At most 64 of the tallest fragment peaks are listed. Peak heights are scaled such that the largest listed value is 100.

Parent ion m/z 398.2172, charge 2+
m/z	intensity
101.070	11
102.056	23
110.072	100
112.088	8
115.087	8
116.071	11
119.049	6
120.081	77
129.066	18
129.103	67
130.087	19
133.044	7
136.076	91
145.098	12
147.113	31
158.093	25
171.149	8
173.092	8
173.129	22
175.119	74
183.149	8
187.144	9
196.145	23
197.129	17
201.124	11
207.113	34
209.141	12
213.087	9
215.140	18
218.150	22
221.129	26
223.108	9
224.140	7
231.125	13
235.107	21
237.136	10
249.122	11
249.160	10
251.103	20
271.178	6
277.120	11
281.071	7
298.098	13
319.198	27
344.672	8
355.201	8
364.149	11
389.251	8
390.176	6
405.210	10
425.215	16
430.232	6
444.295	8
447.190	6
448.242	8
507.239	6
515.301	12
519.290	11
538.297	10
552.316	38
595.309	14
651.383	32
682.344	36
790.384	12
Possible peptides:
- ISFETAK: 99%
Modified residues: none
Formula: C36H58N8O12
Precursor mass error: +3.0 ppm
Bonds covered: 6 of 6
Protein match: BrnT family toxin (HMPREF9195_00518, A0AA87NNX2)
Position in protein: 27-33
Precursor neutral mass: 794.420 Da
Peak labels: {"102.056": "Imm-E", "120.081": "Imm-F", "129.103": "y1-H2O", "130.087": "y1-NH3", "147.113": "y1", "173.129": "a2", "201.124": "b2", "218.150": "y2", "319.198": "y3", "364.149": "internal SFE", "430.232": "y4-H2O", "448.242": "y4", "595.309": "y5", "682.344": "y6"}

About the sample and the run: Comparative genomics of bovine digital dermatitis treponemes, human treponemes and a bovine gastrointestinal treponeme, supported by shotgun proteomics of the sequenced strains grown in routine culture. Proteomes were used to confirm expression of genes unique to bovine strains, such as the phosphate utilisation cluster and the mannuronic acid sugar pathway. Recorded for this sample: material: cell pellet. Digestion protease: trypsin. Note that the instrument was Q Exactive.